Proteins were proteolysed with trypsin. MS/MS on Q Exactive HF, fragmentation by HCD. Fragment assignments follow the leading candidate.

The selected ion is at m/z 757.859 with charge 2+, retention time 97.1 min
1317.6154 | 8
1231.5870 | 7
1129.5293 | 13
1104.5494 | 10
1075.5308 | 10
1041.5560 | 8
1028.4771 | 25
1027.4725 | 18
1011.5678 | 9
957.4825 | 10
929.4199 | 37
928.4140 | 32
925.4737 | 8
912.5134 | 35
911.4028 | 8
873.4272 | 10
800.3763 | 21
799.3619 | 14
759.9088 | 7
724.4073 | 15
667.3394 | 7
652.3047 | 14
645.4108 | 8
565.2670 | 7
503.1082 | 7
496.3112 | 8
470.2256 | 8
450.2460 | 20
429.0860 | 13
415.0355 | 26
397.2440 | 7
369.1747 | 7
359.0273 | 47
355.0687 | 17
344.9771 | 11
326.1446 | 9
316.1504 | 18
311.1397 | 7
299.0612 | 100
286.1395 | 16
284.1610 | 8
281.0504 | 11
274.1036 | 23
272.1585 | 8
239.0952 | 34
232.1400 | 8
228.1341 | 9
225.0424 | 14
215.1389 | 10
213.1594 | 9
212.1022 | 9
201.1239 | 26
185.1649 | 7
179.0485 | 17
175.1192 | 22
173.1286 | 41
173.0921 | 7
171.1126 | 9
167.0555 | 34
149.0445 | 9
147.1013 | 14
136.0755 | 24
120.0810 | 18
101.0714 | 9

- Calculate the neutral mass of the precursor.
  The value is 1513.703 Da, the product of (m/z − 1.00728) and 2.

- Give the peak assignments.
  175.1192 [y1 +R]; 450.2460 [y3 +QF]; 565.2670 [y4 +D]; 652.3047 [y5 +S]; 928.4140 [y7 +EF]; 171.1126 [b2 +LG]; 286.1395 [b3 +D]; 369.1747 [b4-H2O]; 470.2256 [b5-H2O]; 101.0714 [immonium Q]; 120.0810 [immonium F]; 929.4199 [y7 M+1]

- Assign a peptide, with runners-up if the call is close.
  LGDTTVEFSDQFR
Confidence in the match: very high
Alternatives: none

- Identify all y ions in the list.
  y1, y3, y4, y5 and y7.

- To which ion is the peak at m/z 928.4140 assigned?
  At m/z 928.4140: y7, corresponding to the last 7 residues (EFSDQFR), charge 1+.